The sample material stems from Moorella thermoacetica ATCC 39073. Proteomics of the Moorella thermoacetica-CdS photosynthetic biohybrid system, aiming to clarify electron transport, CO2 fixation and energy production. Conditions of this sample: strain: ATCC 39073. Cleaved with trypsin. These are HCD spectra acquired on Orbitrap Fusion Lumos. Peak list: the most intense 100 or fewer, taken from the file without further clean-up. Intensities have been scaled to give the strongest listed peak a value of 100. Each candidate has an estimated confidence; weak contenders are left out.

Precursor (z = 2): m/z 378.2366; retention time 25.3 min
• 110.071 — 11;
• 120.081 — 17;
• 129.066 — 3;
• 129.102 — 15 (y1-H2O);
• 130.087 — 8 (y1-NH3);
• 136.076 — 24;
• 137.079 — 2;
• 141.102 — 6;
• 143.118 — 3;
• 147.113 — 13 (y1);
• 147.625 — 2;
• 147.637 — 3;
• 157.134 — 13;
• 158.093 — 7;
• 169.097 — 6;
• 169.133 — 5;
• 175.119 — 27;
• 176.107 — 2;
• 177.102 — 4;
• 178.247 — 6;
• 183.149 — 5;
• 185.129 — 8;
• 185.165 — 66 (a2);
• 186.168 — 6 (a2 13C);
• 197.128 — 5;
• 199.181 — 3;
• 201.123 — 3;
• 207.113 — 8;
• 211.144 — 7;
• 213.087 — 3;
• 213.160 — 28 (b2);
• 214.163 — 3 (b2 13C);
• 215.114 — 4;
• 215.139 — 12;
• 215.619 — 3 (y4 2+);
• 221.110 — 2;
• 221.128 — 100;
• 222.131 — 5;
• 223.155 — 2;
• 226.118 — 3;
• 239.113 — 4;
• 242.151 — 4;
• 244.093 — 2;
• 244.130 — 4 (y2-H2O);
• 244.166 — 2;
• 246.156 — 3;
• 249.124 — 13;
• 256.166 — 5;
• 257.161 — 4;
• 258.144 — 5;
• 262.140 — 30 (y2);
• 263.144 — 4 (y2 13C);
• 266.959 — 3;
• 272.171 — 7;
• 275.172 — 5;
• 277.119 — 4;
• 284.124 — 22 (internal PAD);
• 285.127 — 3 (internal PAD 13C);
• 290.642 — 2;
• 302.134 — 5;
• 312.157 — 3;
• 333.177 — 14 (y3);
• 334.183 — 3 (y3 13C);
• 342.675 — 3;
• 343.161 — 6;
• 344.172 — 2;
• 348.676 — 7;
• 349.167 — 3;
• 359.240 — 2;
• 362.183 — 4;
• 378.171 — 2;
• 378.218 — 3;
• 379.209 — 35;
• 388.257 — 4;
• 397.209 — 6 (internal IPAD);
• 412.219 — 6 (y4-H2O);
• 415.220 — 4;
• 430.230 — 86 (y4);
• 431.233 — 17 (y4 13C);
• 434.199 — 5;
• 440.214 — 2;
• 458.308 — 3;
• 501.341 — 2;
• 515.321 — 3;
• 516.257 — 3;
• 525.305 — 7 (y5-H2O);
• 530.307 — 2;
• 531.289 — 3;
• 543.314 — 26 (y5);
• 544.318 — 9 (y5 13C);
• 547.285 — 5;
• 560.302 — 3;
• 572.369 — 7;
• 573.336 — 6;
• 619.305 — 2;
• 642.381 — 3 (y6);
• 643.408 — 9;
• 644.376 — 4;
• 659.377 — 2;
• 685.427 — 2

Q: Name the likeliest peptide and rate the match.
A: {"LVIPADK": "secure"}

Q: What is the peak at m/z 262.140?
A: m/z 262.140 corresponds to y2, i.e. the last 2 residues (DK), charge 1+.

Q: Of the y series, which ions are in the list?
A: y1, y2, y3, y4, y5 and y6.

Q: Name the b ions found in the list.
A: b2.